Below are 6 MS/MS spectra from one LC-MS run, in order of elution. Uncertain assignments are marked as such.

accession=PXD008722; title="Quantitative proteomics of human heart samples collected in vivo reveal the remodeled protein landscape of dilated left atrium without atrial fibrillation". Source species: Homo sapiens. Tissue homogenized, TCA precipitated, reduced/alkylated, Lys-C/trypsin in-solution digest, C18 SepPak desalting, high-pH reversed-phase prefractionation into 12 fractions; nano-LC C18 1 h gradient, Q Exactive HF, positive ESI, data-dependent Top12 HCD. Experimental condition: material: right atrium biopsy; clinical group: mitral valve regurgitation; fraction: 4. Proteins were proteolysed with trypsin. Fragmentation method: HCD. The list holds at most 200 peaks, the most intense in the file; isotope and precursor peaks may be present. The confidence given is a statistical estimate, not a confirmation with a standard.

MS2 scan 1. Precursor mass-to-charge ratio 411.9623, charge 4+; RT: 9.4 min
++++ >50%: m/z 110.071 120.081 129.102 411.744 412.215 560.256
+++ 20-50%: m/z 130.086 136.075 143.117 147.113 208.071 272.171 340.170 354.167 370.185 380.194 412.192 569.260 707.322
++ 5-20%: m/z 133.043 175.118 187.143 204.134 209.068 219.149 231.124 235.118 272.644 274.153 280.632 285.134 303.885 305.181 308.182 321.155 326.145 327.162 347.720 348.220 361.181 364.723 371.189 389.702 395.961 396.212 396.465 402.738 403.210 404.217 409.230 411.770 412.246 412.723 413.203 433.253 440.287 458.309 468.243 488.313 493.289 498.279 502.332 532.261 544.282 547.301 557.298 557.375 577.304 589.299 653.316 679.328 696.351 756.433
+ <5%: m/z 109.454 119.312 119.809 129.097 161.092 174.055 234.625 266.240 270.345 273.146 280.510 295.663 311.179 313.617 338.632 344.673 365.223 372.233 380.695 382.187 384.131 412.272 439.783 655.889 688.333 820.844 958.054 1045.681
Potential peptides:
1. SRKGDVLHM(ox)HYTGK, probability 99%
Modified residues: oxidation on M9
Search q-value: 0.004
Precursor neutral mass: 1643.820 Da
Stretches of unproven order: S1-K3, G4-D5, V6-L7, H8-H10
Marked peaks: y_1 at 147.113; y_2 at 204.134; y_3 at 305.181; y_4 at 468.243; y_4++ at 234.625; b_3 at 372.233; b_5 at 544.282; b_5++ at 272.644; b_7 at 756.433; b_10++ at 589.299; y_1-H2O at 129.102; y_1-NH3 at 130.086; precursor-CH4SO++++ at 395.961; immonium H at 110.071; immonium Y at 136.075; b_5++ 13C at 273.146

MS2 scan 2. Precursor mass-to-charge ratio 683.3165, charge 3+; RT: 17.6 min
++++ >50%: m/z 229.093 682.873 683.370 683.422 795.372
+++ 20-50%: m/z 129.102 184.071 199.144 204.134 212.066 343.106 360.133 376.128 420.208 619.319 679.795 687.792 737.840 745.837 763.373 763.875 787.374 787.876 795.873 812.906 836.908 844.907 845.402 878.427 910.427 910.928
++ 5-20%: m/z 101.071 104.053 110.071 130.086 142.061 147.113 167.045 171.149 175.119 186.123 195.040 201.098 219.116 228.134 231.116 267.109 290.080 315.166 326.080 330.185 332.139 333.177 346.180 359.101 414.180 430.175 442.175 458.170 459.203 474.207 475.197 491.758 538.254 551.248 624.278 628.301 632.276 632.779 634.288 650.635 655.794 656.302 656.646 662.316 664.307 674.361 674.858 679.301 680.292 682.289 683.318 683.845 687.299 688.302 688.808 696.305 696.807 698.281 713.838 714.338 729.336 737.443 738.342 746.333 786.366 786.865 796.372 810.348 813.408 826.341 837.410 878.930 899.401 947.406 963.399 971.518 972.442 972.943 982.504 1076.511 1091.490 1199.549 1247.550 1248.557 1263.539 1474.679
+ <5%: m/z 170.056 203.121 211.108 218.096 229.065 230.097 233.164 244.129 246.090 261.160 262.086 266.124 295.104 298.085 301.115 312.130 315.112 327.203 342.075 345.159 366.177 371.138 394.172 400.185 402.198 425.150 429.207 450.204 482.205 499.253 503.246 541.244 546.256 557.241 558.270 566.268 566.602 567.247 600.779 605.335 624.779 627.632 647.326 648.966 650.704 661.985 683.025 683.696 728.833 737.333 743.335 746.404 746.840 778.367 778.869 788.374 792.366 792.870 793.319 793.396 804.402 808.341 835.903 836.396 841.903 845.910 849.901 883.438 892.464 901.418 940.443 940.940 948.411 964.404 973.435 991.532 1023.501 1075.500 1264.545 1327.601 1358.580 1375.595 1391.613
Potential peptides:
1. NNMVVVQGDKHQM(ox)MSEGK, probability 45%
2. NNM(ox)VVVQGDKHQMMSEGK, probability 35%
3. NNMVVVQGDKHQMM(ox)SEGK, probability 15%
Precursor neutral mass: 2046.928 Da
Marked peaks (best match): y_1 at 147.113; y_2 at 204.134; y_3 at 333.177; y_4 at 420.208; y_5 at 551.248; y_6 at 698.281; y_7 at 826.341; y_8 at 963.399; y_8++ at 482.205; y_9 at 1091.490; y_9++ at 546.256; y_11 at 1263.539; y_11++ at 632.276; y_12 at 1391.613; y_12++ at 696.305; y_13++ at 745.837; y_14++ at 795.372; y_15++ at 844.907; y_16++ at 910.427; b_2 at 229.093; b_3 at 360.133; b_4 at 459.203; b_5 at 558.270; y_1-H2O at 129.102; y_1-NH3 at 130.086; y_2-H2O at 186.123; y_3-H2O at 315.166; y_4-H2O at 402.198; y_6-CH4SO at 634.288; y_8-CH4SO at 899.401; y_8-CH4SO++ at 450.204; y_11-CH4SO at 1199.549; y_12-CH4SO at 1327.601; y_12-CH4SO++ at 664.307; y_12-H2O++ at 687.299; y_12-NH3++ at 687.792; y_13-CH4SO++ at 713.838; y_14-CH4SO++ at 763.373; y_14-H2O++ at 786.366; y_15-CH4SO++ at 812.906; y_15-H2O++ at 835.903; y_15-NH3++ at 836.396; y_16-CH4SO++ at 878.427; y_16-H2O++ at 901.418; b_2-NH3 at 212.066; b_3-NH3 at 343.106; b_4-NH3 at 442.175; b_5-NH3 at 541.244; a_2 at 201.098; a_3 at 332.139; precursor-CH4SO+++ at 661.985; precursor+++ at 683.318; int VV-CO at 171.149; int VV at 199.144; int MV-CO at 203.121; int NM-CO at 218.096; int VQ at 228.134; int MV at 231.116; int DK at 244.129; int NM at 246.090; int HQ at 266.124; int QGD at 301.115; int VVQ at 327.203; int MVV at 330.185; int NMV at 345.159; int VQGD at 400.185; int QGDK at 429.207; immonium Q at 101.071; immonium M at 104.053; immonium H at 110.071; b_2 13C at 230.097; y_11++ 13C at 632.779; precursor-CH4SO+++ 13C at 662.316; y_12++ 13C at 696.807; y_13-CH4SO++ 13C at 714.338; y_13++ 13C at 746.333; y_13++ 13C2 at 746.840; y_14-CH4SO++ 13C at 763.875; y_14-H2O++ 13C at 786.865; y_14++ 13C at 795.873; y_14++ 13C2 at 796.372; y_15-CH4SO++ 13C at 813.408; y_15++ 13C at 845.402; y_15++ 13C2 at 845.910; y_16-CH4SO++ 13C at 878.930; y_16++ 13C at 910.928; y_8 13C at 964.404; y_11 13C at 1264.545

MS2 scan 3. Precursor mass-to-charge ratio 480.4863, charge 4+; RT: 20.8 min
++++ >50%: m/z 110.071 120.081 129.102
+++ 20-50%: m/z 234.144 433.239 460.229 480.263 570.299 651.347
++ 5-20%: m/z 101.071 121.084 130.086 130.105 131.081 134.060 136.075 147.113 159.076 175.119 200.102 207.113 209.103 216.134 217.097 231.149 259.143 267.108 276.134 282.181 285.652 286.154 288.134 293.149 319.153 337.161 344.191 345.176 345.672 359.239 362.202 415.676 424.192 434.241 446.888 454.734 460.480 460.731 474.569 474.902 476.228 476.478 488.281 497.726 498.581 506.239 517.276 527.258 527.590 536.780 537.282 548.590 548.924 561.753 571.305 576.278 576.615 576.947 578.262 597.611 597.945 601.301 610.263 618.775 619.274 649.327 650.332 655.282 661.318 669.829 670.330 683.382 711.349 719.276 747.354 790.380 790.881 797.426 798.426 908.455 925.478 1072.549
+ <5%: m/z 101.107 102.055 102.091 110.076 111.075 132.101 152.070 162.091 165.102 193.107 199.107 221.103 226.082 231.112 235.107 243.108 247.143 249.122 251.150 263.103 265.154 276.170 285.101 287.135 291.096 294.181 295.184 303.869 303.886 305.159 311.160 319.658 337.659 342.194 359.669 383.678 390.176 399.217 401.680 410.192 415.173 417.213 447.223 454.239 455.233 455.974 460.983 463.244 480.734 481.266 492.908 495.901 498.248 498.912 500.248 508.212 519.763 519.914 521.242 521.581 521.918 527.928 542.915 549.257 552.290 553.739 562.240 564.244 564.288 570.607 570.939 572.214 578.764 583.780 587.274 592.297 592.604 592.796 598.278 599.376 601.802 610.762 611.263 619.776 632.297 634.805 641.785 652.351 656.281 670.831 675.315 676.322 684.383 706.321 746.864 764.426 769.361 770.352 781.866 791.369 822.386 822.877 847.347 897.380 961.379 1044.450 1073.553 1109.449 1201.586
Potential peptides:
1. KFSAM(ox)HEFQNLHAQSK, probability 99%
Modified residues: oxidation on M5
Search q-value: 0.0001
Precursor neutral mass: 1917.916 Da
Stretches of unproven order: S3-A4
Marked peaks: y_1 at 147.113; y_2 at 234.144; y_3 at 362.202; y_4 at 433.239; y_5 at 570.299; y_5++ at 285.652; y_6 at 683.382; y_6++ at 342.194; y_7 at 797.426; y_7++ at 399.217; y_8 at 925.478; y_8++ at 463.244; y_9 at 1072.549; y_9++ at 536.780; y_10 at 1201.586; y_10++ at 601.301; y_11++ at 669.829; y_11+++ at 446.888; y_12+++ at 495.901; y_14++ at 822.386; y_14+++ at 548.590; y_15+++ at 597.611; b_2 at 276.170; b_6++ at 359.669; b_7++ at 424.192; b_8++ at 497.726; b_9++ at 561.753; b_10++ at 618.775; b_11++ at 675.315; b_13+++ at 519.914; y_1-H2O at 129.102; y_1-NH3 at 130.086; y_2-H2O at 216.134; y_3-H2O at 344.191; y_3-NH3 at 345.176; y_5-H2O at 552.290; y_8-NH3 at 908.455; y_8-H2O++ at 454.239; y_8-NH3++ at 454.734; y_10-H2O++ at 592.297; y_11-NH3++ at 661.318; y_14-CH4SO++ at 790.380; b_2-NH3 at 259.143; b_4-NH3 at 417.213; b_5-CH4SO at 517.276; b_5-NH3 at 564.244; b_7-NH3++ at 415.676; b_10-NH3++ at 610.263; a_1 at 101.107; precursor-NH3++++ at 476.228; int SA-CO at 131.081; int SA at 159.076; int AQ at 200.102; int FS-CO at 207.113; int HA at 209.103; int FS-H2O at 217.097; int FS at 235.107; int QN at 243.108; int LH at 251.150; int HE at 267.108; int FQ at 276.134; int M(ox)H at 285.101; int AQS at 287.135; int HAQ at 337.161; int FQN at 390.176; immonium Q at 101.071; immonium E at 102.055; immonium H at 110.071; immonium F at 120.081; immonium H 13C at 111.075; immonium F 13C at 121.084; y_1-H2O 13C at 130.105; y_5++ 13C at 286.154; y_4 13C at 434.241; y_11+++ 13C at 447.223; y_8-NH3++ 13C at 455.233; precursor-NH3++++ 13C at 476.478; y_9++ 13C at 537.282; y_14+++ 13C at 548.924; y_14+++ 13C2 at 549.257; y_5 13C at 571.305; y_10-H2O++ 13C at 592.796; y_15+++ 13C at 597.945; y_15+++ 13C2 at 598.278; y_10++ 13C at 601.802; b_10-NH3++ 13C at 610.762; b_10-NH3++ 13C2 at 611.263; b_10++ 13C at 619.274; b_10++ 13C2 at 619.776; y_11++ 13C at 670.330; y_11++ 13C2 at 670.831; y_6 13C at 684.383; y_14-CH4SO++ 13C at 790.881; y_7 13C at 798.426; y_9 13C at 1073.553

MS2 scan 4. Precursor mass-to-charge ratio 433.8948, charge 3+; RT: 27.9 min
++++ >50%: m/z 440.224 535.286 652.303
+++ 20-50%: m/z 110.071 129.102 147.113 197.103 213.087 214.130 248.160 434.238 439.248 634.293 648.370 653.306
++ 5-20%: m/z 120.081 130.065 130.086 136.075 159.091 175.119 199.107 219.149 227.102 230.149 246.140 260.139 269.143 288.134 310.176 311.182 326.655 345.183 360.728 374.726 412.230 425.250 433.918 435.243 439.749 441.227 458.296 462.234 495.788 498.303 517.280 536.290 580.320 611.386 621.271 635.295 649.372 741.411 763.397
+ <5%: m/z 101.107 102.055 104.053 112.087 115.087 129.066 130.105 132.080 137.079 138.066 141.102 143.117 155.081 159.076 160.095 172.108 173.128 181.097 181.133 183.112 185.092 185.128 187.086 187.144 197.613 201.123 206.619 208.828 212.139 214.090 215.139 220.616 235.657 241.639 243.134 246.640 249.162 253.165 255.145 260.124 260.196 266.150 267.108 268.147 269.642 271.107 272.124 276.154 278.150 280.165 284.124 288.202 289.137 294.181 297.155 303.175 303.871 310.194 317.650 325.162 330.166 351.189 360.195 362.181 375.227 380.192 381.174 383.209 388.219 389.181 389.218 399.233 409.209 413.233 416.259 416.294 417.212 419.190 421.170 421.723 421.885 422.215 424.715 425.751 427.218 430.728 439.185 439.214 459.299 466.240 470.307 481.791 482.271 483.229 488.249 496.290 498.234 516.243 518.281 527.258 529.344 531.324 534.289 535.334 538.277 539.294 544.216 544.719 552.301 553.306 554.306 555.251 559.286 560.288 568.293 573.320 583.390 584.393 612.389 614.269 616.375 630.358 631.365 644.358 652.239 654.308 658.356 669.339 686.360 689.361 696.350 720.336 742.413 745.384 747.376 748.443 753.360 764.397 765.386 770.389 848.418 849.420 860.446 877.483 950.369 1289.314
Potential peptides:
1. GRPEPDITWTK, probability 99%
Modified residues: none
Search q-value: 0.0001
Precursor neutral mass: 1298.663 Da
Stretches of unproven order: G1-R2, T8-W9
Marked peaks: y_1 at 147.113; y_2 at 248.160; y_4 at 535.286; y_4++ at 268.147; y_5 at 648.370; y_6 at 763.397; y_7 at 860.446; y_7++ at 430.728; b_2 at 214.130; b_3 at 311.182; b_4 at 440.224; b_4++ at 220.616; b_5++ at 269.143; b_6 at 652.303; b_6++ at 326.655; b_7 at 765.386; y_1-H2O at 129.102; y_1-NH3 at 130.086; y_2-H2O at 230.149; y_3-NH3 at 417.212; y_4-H2O at 517.280; y_5-H2O at 630.358; y_6-H2O at 745.384; y_7-H2O++ at 421.723; b_2-NH3 at 197.103; b_4-H2O at 422.215; b_5-H2O++ at 260.139; b_6-H2O at 634.293; b_6-H2O++ at 317.650; b_7-H2O at 747.376; b_8-H2O at 848.418; b_8-H2O++ at 424.715; a_4 at 412.230; int PD-CO at 185.092; int IT-CO at 187.144; int PE-CO at 199.107; int PD at 213.087; int IT at 215.139; int PE at 227.102; int TW at 288.134; int DIT at 330.166; int TWT at 389.181; int PDIT at 427.218; int PEPD at 439.185; int DITW at 516.243; immonium K at 101.107; immonium E at 102.055; immonium R-NH3 at 112.087; immonium W at 159.091; y_1-H2O 13C at 130.105; immonium W 13C at 160.095; int PD 13C at 214.090; y_2 13C at 249.162; b_5++ 13C at 269.642; int TW 13C at 289.137; a_4 13C at 413.233; b_4 13C at 441.227; y_4-H2O 13C at 518.281; y_4 13C at 536.290; y_5-H2O 13C at 631.365; b_6-H2O 13C at 635.295; y_5 13C at 649.372; b_6 13C at 653.306; b_6 13C2 at 654.308; y_6 13C at 764.397; b_8-H2O 13C at 849.420

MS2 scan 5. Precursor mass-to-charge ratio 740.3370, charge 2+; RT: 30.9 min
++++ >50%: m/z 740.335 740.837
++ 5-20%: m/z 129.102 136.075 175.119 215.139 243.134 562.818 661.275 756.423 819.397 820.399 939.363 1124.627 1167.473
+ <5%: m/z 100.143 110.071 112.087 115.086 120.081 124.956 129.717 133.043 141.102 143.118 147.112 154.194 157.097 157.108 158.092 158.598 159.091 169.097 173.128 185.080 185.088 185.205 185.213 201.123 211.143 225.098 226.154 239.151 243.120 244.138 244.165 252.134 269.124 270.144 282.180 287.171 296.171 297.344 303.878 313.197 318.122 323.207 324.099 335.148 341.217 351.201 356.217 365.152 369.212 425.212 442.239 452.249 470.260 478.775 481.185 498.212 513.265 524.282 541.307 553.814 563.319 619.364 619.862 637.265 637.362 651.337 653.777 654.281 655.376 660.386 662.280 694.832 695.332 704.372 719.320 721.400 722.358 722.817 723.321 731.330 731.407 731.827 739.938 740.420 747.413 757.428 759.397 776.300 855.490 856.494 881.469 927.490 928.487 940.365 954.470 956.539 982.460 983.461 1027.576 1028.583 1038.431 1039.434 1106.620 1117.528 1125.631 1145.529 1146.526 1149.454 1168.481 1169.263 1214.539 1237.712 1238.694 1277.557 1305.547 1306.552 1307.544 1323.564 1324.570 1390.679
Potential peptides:
1. GVREVYDYYC(cam)R, probability 99%
Modified residues: carbamidomethylation on C10
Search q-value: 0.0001
Precursor neutral mass: 1478.659 Da
Stretches of unproven order: G1-V2
Marked peaks: y_1 at 175.119; y_2 at 335.148; y_3 at 498.212; y_4 at 661.275; y_5 at 776.300; y_6 at 939.363; y_7 at 1038.431; y_8 at 1167.473; y_9 at 1323.564; b_2 at 157.097; b_3 at 313.197; b_4 at 442.239; b_5 at 541.307; b_6 at 704.372; b_7 at 819.397; b_8 at 982.460; b_9 at 1145.529; b_10 at 1305.547; y_1-H2O at 157.108; y_1-NH3 at 158.092; y_2-NH3 at 318.122; y_3-NH3 at 481.185; y_8-H2O at 1149.454; y_9-NH3 at 1306.552; y_9-NH3++ at 653.777; b_3-NH3 at 296.171; b_4-NH3 at 425.212; b_5-NH3 at 524.282; a_2 at 129.102; a_8 at 954.470; a_9 at 1117.528; a_10 at 1277.557; precursor-H2O++ at 731.330; precursor-NH3++ at 731.827; precursor++ at 740.335; int YC(cam) at 324.099; immonium R-NH3 at 112.087; immonium C(cam) at 133.043; immonium Y at 136.075; y_9-NH3++ 13C at 654.281; y_4 13C at 662.280; precursor++ 13C at 740.837; b_7 13C at 820.399; y_6 13C at 940.365; b_8 13C at 983.461; y_7 13C at 1039.434; b_9 13C at 1146.526; y_8 13C at 1168.481; y_9-NH3 13C at 1307.544; y_9 13C at 1324.570

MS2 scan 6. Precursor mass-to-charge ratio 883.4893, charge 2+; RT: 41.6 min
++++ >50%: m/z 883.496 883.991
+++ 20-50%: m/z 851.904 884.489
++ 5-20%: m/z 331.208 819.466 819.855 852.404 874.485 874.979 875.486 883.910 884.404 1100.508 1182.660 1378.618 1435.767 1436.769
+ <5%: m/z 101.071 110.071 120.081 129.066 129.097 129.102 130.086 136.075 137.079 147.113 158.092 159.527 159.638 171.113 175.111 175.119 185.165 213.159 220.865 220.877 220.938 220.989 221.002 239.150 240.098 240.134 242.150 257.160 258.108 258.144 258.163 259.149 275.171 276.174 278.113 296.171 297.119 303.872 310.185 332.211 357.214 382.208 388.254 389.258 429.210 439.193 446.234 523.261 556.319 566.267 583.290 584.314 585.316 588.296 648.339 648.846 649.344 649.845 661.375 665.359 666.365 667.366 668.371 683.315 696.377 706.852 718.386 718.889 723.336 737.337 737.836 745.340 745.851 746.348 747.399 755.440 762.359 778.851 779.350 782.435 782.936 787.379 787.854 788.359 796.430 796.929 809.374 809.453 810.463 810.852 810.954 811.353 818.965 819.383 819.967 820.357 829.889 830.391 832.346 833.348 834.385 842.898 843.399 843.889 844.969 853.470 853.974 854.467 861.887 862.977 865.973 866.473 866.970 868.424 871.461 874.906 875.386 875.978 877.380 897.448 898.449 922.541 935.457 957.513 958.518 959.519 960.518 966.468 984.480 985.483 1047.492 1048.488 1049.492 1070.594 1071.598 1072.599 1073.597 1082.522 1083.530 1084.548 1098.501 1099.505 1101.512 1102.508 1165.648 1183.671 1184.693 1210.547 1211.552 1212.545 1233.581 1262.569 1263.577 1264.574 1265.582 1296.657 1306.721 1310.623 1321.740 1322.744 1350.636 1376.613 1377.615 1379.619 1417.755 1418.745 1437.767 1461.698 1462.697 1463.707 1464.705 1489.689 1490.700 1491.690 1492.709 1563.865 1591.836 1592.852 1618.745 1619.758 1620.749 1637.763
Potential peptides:
1. EQGLRPYLLIHDGVR, probability 99%
Modified residues: none
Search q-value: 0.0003
Precursor neutral mass: 1764.964 Da
Stretches of unproven order: G3-R5, P6-Y7, G13-V14
Marked peaks: y_1 at 175.119; y_3 at 331.208; y_4 at 446.234; y_5 at 583.290; y_6 at 696.377; y_7 at 809.453; y_8 at 922.541; y_10 at 1182.660; y_14++ at 818.965; b_2 at 258.108; b_5 at 584.314; b_8 at 957.513; b_9 at 1070.594; b_12 at 1435.767; b_12++ at 718.386; b_14++ at 796.430; y_1-NH3 at 158.092; y_2-NH3 at 257.160; y_4-NH3 at 429.210; y_5-NH3 at 566.267; y_11-NH3 at 1321.740; y_11-NH3++ at 661.375; b_2-H2O at 240.098; b_3-H2O at 297.119; b_12-H2O at 1417.755; b_12-NH3 at 1418.745; a_5 at 556.319; precursor-H2O++ at 874.485; precursor-NH3++ at 874.979; immonium Q at 101.071; immonium H at 110.071; immonium Y at 136.075; immonium Y 13C at 137.079; y_2-NH3 13C at 258.163; y_3 13C at 332.211; b_5 13C at 585.316; b_12++ 13C at 718.889; b_14++ 13C at 796.929; y_14++ 13C at 819.466; y_14++ 13C2 at 819.967; precursor-NH3++ 13C at 875.486; b_8 13C at 958.518; b_8 13C2 at 959.519; b_8 13C3 at 960.518; b_9 13C at 1071.598; b_9 13C2 at 1072.599; b_9 13C3 at 1073.597; y_10 13C at 1183.671; y_11-NH3 13C at 1322.744; b_12 13C at 1436.769; b_12 13C2 at 1437.767